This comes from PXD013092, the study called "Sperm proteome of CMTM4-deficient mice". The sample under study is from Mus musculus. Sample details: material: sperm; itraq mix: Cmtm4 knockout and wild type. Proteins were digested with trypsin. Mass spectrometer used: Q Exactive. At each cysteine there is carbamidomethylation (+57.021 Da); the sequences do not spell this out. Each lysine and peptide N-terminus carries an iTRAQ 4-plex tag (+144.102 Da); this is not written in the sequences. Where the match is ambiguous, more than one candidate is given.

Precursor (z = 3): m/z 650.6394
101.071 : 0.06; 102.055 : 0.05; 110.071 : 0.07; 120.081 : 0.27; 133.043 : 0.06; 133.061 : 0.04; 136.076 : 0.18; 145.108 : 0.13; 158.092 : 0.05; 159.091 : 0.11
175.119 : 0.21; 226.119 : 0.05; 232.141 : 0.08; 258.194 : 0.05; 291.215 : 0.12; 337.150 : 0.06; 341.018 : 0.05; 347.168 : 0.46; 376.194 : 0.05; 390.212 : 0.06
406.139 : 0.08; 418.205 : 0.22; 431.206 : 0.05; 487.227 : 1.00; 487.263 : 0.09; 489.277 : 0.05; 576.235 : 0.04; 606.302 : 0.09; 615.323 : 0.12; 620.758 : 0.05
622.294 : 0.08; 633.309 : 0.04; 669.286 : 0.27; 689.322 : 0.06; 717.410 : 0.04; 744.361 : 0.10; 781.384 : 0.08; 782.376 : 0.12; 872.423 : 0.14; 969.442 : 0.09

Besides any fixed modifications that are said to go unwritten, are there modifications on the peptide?
No modification to report.

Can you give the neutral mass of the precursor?
That works out to 1948.896 Da: (m/z − 1.00728) × 3.

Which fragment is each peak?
{"175.119": "y1", "376.194": "y3", "489.277": "y4", "781.384": "y6", "969.442": "y8", "669.286": "b4", "782.376": "b5", "158.092": "y1-17", "101.071": "Imm-Q", "102.055": "Imm-E", "120.081": "Imm-F", "136.076": "Imm-Y", "145.108": "tag ion"}

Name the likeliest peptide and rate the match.
* FMMDIAQGMEYLSNR (confidence 99%)